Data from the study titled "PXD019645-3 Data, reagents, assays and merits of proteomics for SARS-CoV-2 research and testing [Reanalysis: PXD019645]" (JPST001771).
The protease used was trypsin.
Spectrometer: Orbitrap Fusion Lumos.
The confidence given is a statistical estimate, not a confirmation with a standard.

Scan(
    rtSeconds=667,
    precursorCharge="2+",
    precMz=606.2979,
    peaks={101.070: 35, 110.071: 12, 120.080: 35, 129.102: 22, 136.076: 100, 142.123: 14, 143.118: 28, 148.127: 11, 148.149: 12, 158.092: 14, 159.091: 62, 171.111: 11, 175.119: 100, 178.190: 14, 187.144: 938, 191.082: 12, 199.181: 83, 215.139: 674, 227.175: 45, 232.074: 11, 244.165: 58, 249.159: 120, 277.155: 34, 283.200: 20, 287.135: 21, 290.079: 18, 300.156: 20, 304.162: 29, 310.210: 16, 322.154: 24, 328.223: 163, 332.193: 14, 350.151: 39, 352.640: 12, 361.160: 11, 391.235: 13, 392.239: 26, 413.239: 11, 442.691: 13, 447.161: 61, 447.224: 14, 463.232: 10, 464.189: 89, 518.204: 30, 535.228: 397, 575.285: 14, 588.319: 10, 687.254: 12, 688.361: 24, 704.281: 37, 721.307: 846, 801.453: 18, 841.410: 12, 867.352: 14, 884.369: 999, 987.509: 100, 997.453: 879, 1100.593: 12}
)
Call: TLLYWAC[Carbamidomethyl]ER
How sure: 0.99
Alternative assignments: nothing close
PTMs: carbamidomethylation on C7
Elemental formula: C55H82N14O15S
Calculated mass: 1210.5805 Da
Matched intensity: 91%
Bonds covered: 7 of 8
Precursor neutral mass: 1210.581 Da
Fragment annotation: y1 = 175.119 | y2 = 304.162 | y3 = 464.189 | y4 = 535.228 | y5 = 721.307 | y5++ = 361.160 | y6 = 884.369 | y6++ = 442.691 | y7 = 997.453 | b2 = 215.139 | b3 = 328.223 | y1-NH3 = 158.092 | y2-NH3 = 287.135 | y3-NH3 = 447.161 | y4-NH3 = 518.204 | y5-NH3 = 704.281 | b3-H2O = 310.210 | a2 = 187.144 | internal LL-CO = 199.181 | internal LL = 227.175 | internal AC[Carbamidomethyl] = 232.074 | internal LY-CO = 249.159 | internal LY = 277.155 | internal C[Carbamidomethyl]E = 290.079 | internal YW-CO = 322.154 | internal YW = 350.151 | internal LYW = 463.232 | Imm-Y = 136.076 | Imm-W = 159.091